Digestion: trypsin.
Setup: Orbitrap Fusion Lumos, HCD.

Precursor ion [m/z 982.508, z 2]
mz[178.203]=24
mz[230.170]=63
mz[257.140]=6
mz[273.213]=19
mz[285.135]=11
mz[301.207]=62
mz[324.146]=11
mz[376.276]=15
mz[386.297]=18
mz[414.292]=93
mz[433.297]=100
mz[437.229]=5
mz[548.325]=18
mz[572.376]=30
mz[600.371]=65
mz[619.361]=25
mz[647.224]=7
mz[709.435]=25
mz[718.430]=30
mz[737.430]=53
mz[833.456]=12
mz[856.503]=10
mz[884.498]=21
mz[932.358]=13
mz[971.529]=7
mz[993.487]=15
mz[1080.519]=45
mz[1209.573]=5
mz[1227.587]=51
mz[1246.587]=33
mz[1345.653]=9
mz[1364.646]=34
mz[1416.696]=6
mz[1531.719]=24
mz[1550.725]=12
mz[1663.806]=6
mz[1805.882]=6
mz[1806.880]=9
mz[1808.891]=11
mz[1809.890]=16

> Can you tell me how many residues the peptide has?
The peptide has 13 residues.

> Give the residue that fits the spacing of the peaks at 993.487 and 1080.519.
That is a gap of 87.032, so it matches serine (S) (residue mass 87.032).

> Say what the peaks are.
{"230.17": "whole tag", "257.14": "internal HF-CO", "273.21": "a1", "285.14": "internal HF", "301.21": "b1", "324.15": "internal WH", "376.28": "y1", "386.30": "a2", "414.29": "b2", "433.30": "y2", "437.23": "internal LWH", "548.33": "y3", "572.38": "a3", "600.37": "b3", "619.36": "y4", "709.44": "a4", "718.43": "y5", "737.43": "b4", "833.46": "y6", "856.50": "a5", "884.50": "b5", "971.53": "b6", "993.49": "y7", "1080.52": "y8", "1209.57": "y9-H2O", "1227.59": "y9", "1246.59": "b8", "1345.65": "b9", "1364.65": "y10", "1416.70": "b10", "1531.72": "b11", "1550.73": "y11", "1663.81": "y12"}

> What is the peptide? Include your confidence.
(tmt)-ALWHFSC(cam)DVADGK(tmt) [0.99]

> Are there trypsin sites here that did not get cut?
No.

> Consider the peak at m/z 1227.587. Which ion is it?
m/z 1227.587 is due to y9, that is, the last 9 residues (FSCDVADGK), charge 1+.

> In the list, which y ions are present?
y1, y2, y3, y4, y5, y6, y7, y8, y9, y10, y11 and y12.